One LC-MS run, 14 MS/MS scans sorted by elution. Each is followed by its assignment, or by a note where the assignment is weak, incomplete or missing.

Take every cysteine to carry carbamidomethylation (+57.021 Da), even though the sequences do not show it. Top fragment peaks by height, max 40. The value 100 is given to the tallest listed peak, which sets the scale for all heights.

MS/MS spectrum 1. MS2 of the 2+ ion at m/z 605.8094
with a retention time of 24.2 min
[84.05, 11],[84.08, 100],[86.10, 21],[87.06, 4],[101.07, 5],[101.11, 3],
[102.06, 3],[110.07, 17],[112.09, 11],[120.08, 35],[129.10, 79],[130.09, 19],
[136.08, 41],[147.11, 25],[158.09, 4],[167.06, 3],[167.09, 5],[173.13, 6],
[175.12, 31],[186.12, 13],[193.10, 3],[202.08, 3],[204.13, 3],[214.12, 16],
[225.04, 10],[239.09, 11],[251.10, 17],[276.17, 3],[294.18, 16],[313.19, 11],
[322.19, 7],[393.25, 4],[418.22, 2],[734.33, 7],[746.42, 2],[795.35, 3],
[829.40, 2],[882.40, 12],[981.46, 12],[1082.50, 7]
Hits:
* KTVSASGEEFR - 0.99
Interpreted peaks:
ion	m/z
imm. E-H2O	84.05
imm. K-NH3	84.08
a1	101.11
imm. E	102.06
imm. R-NH3	112.09
imm. F	120.08
y1-NH3	158.09
y1	175.12
y2	322.19
y8	882.40
y9	981.46
y10	1082.50

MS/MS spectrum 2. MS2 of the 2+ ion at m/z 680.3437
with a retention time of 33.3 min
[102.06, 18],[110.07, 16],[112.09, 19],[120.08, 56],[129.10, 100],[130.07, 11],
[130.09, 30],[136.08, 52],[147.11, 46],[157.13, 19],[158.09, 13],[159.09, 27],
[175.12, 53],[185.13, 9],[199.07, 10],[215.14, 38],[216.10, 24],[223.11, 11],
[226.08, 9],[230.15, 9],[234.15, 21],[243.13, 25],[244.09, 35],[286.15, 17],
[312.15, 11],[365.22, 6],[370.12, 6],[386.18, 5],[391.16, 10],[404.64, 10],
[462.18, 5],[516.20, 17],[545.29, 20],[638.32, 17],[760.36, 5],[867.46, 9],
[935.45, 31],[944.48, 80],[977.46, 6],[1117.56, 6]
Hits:
* IESYTKFENTK - 0.90
Interpreted peaks:
ion	m/z
imm. E	102.06
imm. F	120.08
y1-H2O	129.10
y1-NH3	130.09
imm. Y	136.08
y1	147.11
a2	215.14
y2-H2O	230.15
b2	243.13
b3-H2O	312.15
int(FEN)	391.16
y5	638.32
y7	867.46
y9	1117.56

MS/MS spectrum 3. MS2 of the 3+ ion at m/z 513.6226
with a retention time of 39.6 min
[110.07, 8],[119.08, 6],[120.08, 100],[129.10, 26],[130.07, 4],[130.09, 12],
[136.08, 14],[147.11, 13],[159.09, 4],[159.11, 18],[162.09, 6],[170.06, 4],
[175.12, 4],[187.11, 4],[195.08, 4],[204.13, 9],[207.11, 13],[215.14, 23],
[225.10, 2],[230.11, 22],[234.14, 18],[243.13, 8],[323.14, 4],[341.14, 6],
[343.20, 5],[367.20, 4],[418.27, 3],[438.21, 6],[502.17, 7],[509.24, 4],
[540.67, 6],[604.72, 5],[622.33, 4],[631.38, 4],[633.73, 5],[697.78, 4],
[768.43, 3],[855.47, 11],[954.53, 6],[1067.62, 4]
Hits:
* IETQLVSHNVALSK - 0.99
Interpreted peaks:
ion	m/z
imm. H	110.07
y1-H2O	129.10
y1-NH3	130.09
y1	147.11
a2	215.14
y2	234.14
b2	243.13
int(TQL)	343.20
y4	418.27
int(VSHN)	438.21
y6	631.38
y7	768.43
y8	855.47
y9	954.53
y10	1067.62

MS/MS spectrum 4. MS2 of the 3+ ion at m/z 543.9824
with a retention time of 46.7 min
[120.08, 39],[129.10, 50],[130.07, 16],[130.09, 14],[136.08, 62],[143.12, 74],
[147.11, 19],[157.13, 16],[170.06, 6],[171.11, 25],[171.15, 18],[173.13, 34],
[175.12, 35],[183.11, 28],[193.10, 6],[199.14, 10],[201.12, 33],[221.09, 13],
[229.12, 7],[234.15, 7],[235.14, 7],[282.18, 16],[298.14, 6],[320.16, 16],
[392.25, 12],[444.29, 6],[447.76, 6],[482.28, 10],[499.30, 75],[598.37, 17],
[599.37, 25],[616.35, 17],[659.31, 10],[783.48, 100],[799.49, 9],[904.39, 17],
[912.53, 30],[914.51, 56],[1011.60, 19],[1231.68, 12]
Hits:
* VTVVGYVEPNKVVAR - 0.99
Interpreted peaks:
ion	m/z
imm. Y	136.08
int(VA-CO)	143.12
int(VA)	171.11
int(VV-CO)	171.15
a2	173.13
y1	175.12
b2-H2O	183.11
int(GY-CO)	193.10
int(VV)	199.14
b2	201.12
int(GY)	221.09
int(VE)	229.12
b3-H2O	282.18
int(VGY)	320.16
y7^2	392.25
y4	444.29
y8-H2O^2	447.76
y11^2	616.35
y7	783.48
y8	912.53
y9	1011.60
y11	1231.68

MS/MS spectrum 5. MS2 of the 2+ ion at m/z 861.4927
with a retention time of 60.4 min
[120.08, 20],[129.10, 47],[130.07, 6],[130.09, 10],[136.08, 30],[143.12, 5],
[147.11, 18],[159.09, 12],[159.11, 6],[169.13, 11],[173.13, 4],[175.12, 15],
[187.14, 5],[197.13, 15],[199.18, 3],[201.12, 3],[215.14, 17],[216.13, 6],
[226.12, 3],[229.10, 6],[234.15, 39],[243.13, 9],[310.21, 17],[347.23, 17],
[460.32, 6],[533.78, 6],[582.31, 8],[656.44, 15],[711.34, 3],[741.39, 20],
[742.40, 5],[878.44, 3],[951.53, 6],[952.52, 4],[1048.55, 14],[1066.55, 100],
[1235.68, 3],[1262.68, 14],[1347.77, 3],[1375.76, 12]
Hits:
* ELINRDPLDPVLISK - 0.99
Interpreted peaks:
ion	m/z
y1-H2O	129.10
y1-NH3	130.09
y1	147.11
int(PV-CO)	169.13
int(IS-CO)	173.13
int(PV)	197.13
int(IS)	201.12
a2	215.14
y2-H2O	216.13
y2	234.15
b2	243.13
int(PVL)	310.21
y3	347.23
y4	460.32
b9^2	533.78
b10^2	582.31
y6	656.44
b6	741.39
b8	951.53
b9-H2O	1048.55
b9	1066.55
b11	1262.68
a12	1347.77
b12	1375.76

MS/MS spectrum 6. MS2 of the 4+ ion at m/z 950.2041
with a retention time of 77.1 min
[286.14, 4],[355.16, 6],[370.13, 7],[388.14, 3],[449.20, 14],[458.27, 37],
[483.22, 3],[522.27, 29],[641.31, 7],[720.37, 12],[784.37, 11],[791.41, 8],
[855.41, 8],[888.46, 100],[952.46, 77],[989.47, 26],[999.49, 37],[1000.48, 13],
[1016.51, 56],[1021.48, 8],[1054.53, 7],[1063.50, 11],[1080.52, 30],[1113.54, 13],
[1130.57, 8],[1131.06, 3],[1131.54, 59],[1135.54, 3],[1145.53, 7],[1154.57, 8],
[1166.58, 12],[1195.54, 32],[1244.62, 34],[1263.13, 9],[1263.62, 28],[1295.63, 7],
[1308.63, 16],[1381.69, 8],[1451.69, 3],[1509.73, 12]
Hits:
* YGLDGNTIDFIGHAVALHTNDQHLDQPAFDTVM[Oxidation]R - 0.60
Interpreted peaks:
ion	m/z
int(GLD)	286.14
int(DGNT)	388.14
b4	449.20
y4-CH4SO	458.27
y4	522.27
y6-CH4SO	720.37
y6	784.37
y7-CH4SO	791.41
y7	855.41
y8-CH4SO	888.46
y8	952.46
y9-CH4SO	1016.51
y9	1080.52
y10-CH4SO	1131.54
y10	1195.54
y11	1308.63
y12-CH4SO	1381.69

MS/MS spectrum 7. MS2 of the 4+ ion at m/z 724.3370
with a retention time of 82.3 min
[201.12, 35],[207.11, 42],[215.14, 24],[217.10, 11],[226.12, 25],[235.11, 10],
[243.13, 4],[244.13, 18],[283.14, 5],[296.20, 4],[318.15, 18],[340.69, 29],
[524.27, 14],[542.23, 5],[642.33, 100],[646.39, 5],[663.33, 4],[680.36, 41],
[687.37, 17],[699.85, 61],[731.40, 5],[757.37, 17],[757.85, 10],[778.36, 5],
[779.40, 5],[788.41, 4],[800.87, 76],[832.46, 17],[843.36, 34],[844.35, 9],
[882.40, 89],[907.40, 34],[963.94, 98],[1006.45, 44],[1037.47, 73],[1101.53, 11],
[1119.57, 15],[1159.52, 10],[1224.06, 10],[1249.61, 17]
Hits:
* FSTLEDKFYYSDDFLVEDRYWR - 0.99
Interpreted peaks:
ion	m/z
a2	207.11
int(TL)	215.14
b2-H2O	217.10
b2	235.11
int(LE)	243.13
int(DK)	244.13
b3-H2O	318.15
y4^2	340.69
y3	524.27
y9^2	642.33
y4-NH3	663.33
y4	680.36
y10^2	699.85
y11^2	757.37
y5-NH3	778.36
y12^2	800.87
y13^2	882.40
b21^3	907.40
y14^2	963.94
y15^2	1037.47
y16^2	1101.53
y8-NH3	1119.57

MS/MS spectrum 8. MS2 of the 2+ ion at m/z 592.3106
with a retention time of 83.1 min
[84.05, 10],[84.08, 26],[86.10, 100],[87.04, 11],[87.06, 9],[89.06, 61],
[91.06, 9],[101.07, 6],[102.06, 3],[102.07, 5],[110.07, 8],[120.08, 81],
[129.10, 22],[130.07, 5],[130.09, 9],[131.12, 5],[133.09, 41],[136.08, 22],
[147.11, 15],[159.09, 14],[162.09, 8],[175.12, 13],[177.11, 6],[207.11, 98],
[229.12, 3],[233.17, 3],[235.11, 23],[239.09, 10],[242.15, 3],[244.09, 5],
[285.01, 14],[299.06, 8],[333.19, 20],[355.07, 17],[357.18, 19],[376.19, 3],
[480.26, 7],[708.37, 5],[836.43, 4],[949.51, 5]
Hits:
* SFLQDLFWK - 0.99
Interpreted peaks:
ion	m/z
imm. Q-NH3	84.05
imm. K-NH3	84.08
imm. L/I	86.10
imm. Q	101.07
imm. F	120.08
y1-H2O	129.10
y1-NH3	130.09
y1	147.11
imm. W	159.09
a2	207.11
int(DL)	229.12
b2	235.11
int(LQ)	242.15
int(QD)	244.09
y2	333.19
int(LQD)	357.18
int(DLF)	376.19
y3	480.26
y5	708.37
y6	836.43
y7	949.51

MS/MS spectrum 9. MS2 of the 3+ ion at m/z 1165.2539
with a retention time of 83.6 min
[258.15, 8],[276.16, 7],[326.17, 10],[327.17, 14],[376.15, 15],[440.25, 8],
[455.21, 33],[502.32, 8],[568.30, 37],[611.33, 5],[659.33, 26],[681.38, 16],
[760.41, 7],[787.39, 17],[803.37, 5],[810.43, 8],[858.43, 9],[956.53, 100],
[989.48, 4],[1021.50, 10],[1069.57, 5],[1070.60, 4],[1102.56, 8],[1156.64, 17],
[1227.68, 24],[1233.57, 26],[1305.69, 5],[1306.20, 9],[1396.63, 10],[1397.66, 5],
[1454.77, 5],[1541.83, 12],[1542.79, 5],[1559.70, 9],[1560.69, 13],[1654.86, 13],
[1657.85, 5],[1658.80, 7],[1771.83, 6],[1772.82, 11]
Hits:
* LGMGTNM[Oxidation]YPSAALLGTDKDSNIASIPVEELIEK - 0.50
* LGM[Oxidation]GTNMYPSAALLGTDKDSNIASIPVEELIEK - 0.40
The peaks do not settle the modification site.
Interpreted peaks (best match):
ion	m/z
y2-H2O	258.15
y2	276.16
int(PVE)	326.17
int(PSAA)	327.17
int(PSAAL)	440.25
int(PVEE)	455.21
y4	502.32
int(PVEEL)	568.30
int(PVEELI)	681.38
y6	760.41
y8	956.53
y10	1156.64
y11	1227.68
y25^2	1305.69
y25^2 iso1	1306.20
y14	1541.83

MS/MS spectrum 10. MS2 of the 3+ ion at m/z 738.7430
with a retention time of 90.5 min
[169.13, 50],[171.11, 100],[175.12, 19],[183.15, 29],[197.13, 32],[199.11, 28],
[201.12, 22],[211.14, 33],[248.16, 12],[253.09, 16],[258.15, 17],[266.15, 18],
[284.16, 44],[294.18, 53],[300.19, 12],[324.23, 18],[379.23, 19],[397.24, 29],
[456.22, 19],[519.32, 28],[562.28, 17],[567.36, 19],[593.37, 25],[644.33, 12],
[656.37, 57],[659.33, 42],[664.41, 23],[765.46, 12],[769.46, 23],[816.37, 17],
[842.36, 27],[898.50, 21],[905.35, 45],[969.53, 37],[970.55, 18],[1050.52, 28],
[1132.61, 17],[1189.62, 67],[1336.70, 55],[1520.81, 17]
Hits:
* TPPVSLVALFGYAELHASITK - 0.99
Interpreted peaks:
ion	m/z
int(PV-CO)	169.13
a2	171.11
int(PV)	197.13
b2	199.11
int(SL)	201.12
y2	248.16
int(PVS-H2O)	266.15
int(PVS)	284.16
int(PPV)	294.18
int(VSL)	300.19
int(PVSL)	397.24
y5	519.32
int(PPVSLV)	593.37
y6	656.37
b8	765.46
y7	769.46
y8	898.50
y9	969.53
y10	1132.61
y11	1189.62
y12	1336.70
y14	1520.81

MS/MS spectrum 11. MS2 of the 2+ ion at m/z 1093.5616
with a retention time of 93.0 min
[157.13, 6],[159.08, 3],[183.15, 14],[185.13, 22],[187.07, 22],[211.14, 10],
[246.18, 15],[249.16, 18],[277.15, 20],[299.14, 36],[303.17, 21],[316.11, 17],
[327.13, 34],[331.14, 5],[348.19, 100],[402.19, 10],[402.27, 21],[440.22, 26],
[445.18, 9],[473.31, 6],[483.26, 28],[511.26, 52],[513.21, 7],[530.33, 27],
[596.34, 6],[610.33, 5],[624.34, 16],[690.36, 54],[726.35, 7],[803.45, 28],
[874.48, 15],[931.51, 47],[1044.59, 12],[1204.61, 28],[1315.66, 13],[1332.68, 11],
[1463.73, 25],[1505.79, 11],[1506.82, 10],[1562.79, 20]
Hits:
* ALYYIVMQCLGAICGAGVVK - 0.99
Interpreted peaks:
ion	m/z
a2	157.13
b2	185.13
y2	246.18
int(LY-CO)	249.16
int(LY)	277.15
int(YY-CO)	299.14
int(YY)	327.13
int(CLG)	331.14
b3	348.19
y4	402.27
int(LYY)	440.22
y5	473.31
a4	483.26
b4	511.26
y6	530.33
a5	596.34
b5	624.34
y7	690.36
y8	803.45
y9	874.48
y10	931.51
y11	1044.59
y12	1204.61
y13-NH3	1315.66
y13	1332.68
y14	1463.73
y15	1562.79

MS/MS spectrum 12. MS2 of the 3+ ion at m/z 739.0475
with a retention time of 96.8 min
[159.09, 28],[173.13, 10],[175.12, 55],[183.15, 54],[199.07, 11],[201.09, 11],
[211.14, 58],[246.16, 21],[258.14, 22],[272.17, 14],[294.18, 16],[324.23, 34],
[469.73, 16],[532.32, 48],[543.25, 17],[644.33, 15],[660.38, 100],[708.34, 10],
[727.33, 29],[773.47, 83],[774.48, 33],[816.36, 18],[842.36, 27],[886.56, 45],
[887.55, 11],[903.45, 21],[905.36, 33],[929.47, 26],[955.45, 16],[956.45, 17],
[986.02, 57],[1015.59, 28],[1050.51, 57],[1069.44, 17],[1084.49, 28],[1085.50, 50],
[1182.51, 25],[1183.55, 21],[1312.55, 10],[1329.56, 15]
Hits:
* EDPNERPNFTEIIQMLLR - 0.90
Interpreted peaks:
ion	m/z
y1	175.12
y4	532.32
y5	660.38
int(PNERPN)	708.34
y6	773.47
y7	886.56
b16-H2O^2	955.45
y16^2	986.02
y8	1015.59
b10-H2O	1182.51
b11-NH3	1312.55
b11	1329.56

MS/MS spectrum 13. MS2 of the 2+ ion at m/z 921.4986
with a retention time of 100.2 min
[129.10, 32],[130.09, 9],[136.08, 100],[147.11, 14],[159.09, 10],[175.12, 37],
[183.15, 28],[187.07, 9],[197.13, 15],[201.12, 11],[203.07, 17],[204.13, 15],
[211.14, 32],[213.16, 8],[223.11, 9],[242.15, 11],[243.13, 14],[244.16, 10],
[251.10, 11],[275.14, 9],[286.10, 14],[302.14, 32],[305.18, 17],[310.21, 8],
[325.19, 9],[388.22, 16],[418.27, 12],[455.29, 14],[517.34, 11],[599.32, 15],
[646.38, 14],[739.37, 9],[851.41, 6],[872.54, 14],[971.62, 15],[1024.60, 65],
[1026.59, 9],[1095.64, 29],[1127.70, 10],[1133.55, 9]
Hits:
* SDVYSYGVVLLEVLTGK - 0.99
Interpreted peaks:
ion	m/z
y1-H2O	129.10
y1-NH3	130.09
imm. Y	136.08
y1	147.11
b2	203.07
y2	204.13
b3	302.14
y3	305.18
y4	418.27
int(VLLE)	455.29
y5	517.34
y6	646.38
y8	872.54
y9	971.62
y11	1127.70

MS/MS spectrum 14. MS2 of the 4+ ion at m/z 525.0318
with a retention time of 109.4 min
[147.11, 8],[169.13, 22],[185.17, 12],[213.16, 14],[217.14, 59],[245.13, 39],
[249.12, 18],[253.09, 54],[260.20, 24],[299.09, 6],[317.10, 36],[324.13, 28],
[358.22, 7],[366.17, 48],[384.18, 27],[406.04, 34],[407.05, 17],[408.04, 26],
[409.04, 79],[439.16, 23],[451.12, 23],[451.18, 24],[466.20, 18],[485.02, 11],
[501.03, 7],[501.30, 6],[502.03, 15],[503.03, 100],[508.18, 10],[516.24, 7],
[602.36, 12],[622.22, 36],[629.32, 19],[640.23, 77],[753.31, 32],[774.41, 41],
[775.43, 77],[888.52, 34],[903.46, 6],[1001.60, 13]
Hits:
* DHADSNIVIMLIGNKTDLK - 0.99
Interpreted peaks:
ion	m/z
y1	147.11
b2	253.09
y2	260.20
b3	324.13
int(IML)	358.22
b4	439.16
y9^2	501.30
b5-H2O	508.18
b6-H2O	622.22
b6	640.23
b7	753.31
y7	775.43
y8	888.52
y9	1001.60

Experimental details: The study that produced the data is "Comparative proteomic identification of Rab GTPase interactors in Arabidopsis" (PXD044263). In terms of species, the sample is from Arabidopsis thaliana. Proteolysis was carried out with trypsin. Instrument = Q Exactive.